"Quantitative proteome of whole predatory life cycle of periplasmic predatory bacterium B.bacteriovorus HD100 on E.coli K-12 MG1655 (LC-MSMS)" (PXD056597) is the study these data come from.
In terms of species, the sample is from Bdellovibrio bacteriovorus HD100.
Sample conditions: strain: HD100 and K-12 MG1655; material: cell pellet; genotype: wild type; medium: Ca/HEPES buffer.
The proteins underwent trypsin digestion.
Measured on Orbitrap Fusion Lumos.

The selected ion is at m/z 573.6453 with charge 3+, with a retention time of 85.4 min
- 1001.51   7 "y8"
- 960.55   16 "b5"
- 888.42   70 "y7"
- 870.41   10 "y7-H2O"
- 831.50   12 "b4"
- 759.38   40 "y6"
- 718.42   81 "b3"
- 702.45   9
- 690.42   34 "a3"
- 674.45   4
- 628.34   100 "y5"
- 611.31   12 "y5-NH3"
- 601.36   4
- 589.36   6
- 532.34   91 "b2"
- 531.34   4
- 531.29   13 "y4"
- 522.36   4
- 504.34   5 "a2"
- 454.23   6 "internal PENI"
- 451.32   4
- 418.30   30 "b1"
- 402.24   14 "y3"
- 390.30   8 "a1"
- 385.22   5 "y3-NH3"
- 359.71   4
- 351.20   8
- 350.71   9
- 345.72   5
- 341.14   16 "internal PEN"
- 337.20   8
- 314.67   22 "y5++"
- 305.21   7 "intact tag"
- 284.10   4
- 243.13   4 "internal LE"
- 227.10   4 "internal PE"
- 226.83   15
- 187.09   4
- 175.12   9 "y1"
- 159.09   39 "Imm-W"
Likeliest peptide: [+304.2071]-INWLEMPENIR
Probability correct: 99%
Could also be: none
Modified residues: a TMTpro tag on the N-terminus
Chemical formula: C71[13C]7H124N18[15N]2O21S
Matched intensity: 88%
Backbone bonds with an ion: 9 of 10
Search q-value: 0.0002
Species: Bdellovibrio bacteriovorus
Residues the ladder does not order: N9-I10